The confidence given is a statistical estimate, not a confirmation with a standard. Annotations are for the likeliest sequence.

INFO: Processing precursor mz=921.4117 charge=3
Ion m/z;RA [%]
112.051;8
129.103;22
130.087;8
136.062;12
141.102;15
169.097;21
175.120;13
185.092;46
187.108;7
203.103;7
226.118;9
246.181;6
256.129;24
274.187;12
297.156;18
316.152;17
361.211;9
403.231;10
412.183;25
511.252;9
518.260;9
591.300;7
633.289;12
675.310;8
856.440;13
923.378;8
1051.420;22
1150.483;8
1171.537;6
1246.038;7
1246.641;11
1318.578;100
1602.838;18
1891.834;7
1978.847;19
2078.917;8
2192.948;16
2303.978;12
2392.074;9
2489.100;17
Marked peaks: y1 +R at 175.12; y2 +V at 274.19; y3 +E at 403.23; y4 +D at 518.26; y5 +D at 633.29; y9 at 1051.42; y10 +V at 1150.48; y12 +PA at 1318.58; y17 at 1891.83; y18 +S at 1978.85; y20 +DV at 2192.95; y22 +AQ at 2392.07; y23 +P at 2489.10; b2 +TT at 203.10; y21-NH3 at 2303.98; b2-H2O at 185.09; b3-H2O at 256.13; AP-CO internal at 141.10; AP internal at 169.10; VS internal at 187.11; PAQ internal at 297.16; VES internal at 316.15; PAQD internal at 412.18; PAQDV internal at 511.25
Hits: {"TTAPAQDVSSEDNKPAVESSDDDEVR": 0.99}
PTMs: none
Formula: C110H176N32O51
Calculated mass: 2761.2162 Da
Species: Spodoptera frugiperda
Precursor neutral mass: 2761.213 Da
Residues whose order the peaks leave open: A5-Q6, D7-V8, S10-K14, P15-A16, E18-D21

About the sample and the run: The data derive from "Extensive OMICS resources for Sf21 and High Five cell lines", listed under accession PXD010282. Species in the dataset: Spodoptera frugiperda and Trichoplusia ni. Experimental condition: strain: Sf21; material: cells; extract: tryptic peptides, high pH reversed-phase prefractionated; method: MaxQuant Andromeda peak list, HCD FTMS. Proteolytic enzyme: trypsin. Note that fragments of known charge are reported as if singly charged.